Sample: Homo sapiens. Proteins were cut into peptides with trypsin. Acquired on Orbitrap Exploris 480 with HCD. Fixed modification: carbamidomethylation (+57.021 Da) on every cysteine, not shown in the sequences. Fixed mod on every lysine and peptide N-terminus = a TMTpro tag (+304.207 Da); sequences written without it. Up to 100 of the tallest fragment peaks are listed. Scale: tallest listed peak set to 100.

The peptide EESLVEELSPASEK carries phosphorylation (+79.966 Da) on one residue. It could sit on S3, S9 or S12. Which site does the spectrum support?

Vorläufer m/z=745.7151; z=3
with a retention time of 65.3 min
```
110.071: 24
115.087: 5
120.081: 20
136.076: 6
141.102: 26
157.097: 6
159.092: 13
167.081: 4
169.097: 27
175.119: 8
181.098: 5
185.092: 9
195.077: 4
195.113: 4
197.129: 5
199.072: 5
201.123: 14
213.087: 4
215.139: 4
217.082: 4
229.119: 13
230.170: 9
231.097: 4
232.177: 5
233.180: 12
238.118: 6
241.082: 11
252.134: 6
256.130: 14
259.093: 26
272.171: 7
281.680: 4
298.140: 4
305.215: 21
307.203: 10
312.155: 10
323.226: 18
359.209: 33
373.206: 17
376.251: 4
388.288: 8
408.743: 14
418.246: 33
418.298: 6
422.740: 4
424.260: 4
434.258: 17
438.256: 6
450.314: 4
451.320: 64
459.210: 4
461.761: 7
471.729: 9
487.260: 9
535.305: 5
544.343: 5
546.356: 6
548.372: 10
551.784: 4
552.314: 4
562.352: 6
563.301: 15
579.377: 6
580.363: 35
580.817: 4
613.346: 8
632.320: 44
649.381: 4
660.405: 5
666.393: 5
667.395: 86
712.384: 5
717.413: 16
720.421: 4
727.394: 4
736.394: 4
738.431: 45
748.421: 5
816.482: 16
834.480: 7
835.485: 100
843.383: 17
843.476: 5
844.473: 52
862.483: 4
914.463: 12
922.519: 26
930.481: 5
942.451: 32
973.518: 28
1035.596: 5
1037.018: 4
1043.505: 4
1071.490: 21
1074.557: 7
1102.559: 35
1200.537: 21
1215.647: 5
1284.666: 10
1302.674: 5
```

It is S3, and not S9, that fits y_6 at 922.519, b_5 at 942.451 and b_7 at 1200.537. Checked against y_3 at 667.395, y_4 at 738.431 and y_5 at 835.485: S3 fits, no fit for S12. site: S3 | peptide: EES[+79.9663]LVEELSPASEK.

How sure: confident
What each peak is: 141.102 internal-PA-CO; 157.097 internal-SP-CO; 167.081 internal-SP-H2O; 169.097 internal-PA; 185.092 internal-SP; 199.072 internal-SE-H2O; 201.123 internal-LS; 217.082 internal-SE; 229.119 internal-VE; 231.097 internal-EE-CO; 238.118 internal-SPA-H2O; 241.082 internal-EE-H2O; 256.130 internal-SPA; 259.093 internal-EE; 281.680 y_2-H2O++; 305.215 intact tag; 418.246 y_5++; 434.258 b_1; 451.320 y_1; 459.210 internal-EELS; 461.761 y_6++; 535.305 a_2; 562.352 y_2-H2O; 563.301 b_2; 580.363 y_2; 632.320 b_3-H3PO4; 649.381 y_3-H2O; 667.395 y_3; 720.421 y_4-H2O; 738.431 y_4; 835.485 y_5; 843.383 b_4; 844.473 b_5-H3PO4; 922.519 y_6; 942.451 b_5; 973.518 b_6-H3PO4; 1035.596 y_7; 1043.505 a_6; 1071.490 b_6; 1102.559 b_7-H3PO4; 1200.537 b_7; 1215.647 b_8-H3PO4; 1302.674 b_9-H3PO4